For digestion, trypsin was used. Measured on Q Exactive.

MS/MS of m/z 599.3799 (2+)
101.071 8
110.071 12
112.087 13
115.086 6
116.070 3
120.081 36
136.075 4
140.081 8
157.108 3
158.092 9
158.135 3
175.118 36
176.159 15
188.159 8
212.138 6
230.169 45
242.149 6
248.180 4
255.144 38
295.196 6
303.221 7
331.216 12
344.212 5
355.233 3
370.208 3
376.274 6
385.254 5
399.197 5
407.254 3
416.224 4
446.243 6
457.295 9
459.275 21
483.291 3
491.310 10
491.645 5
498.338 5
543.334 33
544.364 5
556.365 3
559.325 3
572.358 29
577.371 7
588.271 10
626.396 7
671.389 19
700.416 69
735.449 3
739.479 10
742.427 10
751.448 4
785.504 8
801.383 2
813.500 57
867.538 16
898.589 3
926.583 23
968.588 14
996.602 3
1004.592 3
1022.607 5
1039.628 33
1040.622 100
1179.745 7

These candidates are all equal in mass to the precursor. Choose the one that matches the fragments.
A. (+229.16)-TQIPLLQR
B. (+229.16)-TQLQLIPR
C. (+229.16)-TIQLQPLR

Option B, (+229.16)-TQLQLIPR. Ion matches (b and y): 7 for A, 12 for B and 7 for C.

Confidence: near certain, 99%
Assignments: 101.071 Q immonium; 112.087 R-NH3 immonium; 157.108 y1-H2O+; 158.092 y1-NH3+; 175.118 y1+; 230.169 cleaved tag; 242.149 internal QL; 255.144 y2-NH3+; 303.221 a1+; 331.216 b1+; 355.233 internal LQL; 370.208 internal QLQ; 385.254 y3+; 459.275 b2+; 483.291 internal QLQL; 498.338 y4+; 544.364 a3+; 572.358 b3+; 626.396 y5+; 700.416 b4+; 739.479 y6+; 785.504 a5+; 813.500 b5+; 867.538 y7+; 898.589 a6+; 926.583 b6+